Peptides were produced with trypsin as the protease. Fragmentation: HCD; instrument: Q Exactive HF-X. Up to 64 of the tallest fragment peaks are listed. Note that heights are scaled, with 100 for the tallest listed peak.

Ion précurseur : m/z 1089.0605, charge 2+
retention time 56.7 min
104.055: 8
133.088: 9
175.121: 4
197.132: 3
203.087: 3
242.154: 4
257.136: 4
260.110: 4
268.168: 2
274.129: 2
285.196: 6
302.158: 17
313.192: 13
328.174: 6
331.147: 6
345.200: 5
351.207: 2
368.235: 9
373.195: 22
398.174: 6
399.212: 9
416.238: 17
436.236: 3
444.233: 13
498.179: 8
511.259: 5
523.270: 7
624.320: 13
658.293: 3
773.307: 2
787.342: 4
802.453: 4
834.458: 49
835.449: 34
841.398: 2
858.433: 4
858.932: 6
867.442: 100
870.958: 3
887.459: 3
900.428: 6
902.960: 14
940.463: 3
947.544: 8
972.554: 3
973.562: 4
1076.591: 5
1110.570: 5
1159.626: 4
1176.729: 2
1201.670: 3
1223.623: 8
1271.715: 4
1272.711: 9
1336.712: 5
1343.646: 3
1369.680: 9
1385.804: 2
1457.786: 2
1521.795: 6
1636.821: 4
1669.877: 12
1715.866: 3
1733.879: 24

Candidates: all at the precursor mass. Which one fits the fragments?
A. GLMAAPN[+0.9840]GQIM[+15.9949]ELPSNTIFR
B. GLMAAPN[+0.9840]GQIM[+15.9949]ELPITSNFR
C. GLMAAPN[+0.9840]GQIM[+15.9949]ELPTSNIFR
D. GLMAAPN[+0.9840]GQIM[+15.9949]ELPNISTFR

B, peptide GLMAAPN[+0.9840]GQIM[+15.9949]ELPITSNFR. The matched b and y ions number 16 for A, 19 for B, 16 for C and 16 for D.

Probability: 99%
Ions assigned:
m/z 104.055: immonium M
m/z 175.121: y1
m/z 203.087: internal-MA
m/z 242.154: internal-QI
m/z 302.158: b3
m/z 345.200: a4
m/z 373.195: b4
m/z 398.174: internal-PN[+0.9840]GQ
m/z 416.238: a5
m/z 436.236: y3
m/z 444.233: b5
m/z 511.259: internal-PN[+0.9840]GQI
m/z 523.270: y4
m/z 624.320: y5
m/z 658.293: internal-PN[+0.9840]GQIM[+15.9949]
m/z 834.458: y7
m/z 841.398: b9
m/z 858.433: y15-H2O^2
m/z 858.932: y15-NH3^2
m/z 867.442: y15^2
m/z 870.958: y16-CH4SO^2
m/z 902.960: y16^2
m/z 947.544: y8
m/z 1076.591: y9
m/z 1159.626: y10-CH4SO
m/z 1223.623: y10
m/z 1272.711: y11-CH4SO
m/z 1336.712: y11
m/z 1343.646: b13
m/z 1457.786: y13-CH4SO
m/z 1521.795: y13
m/z 1636.821: y14
m/z 1669.877: y15-CH4SO
m/z 1715.866: y15-H2O
m/z 1733.879: y15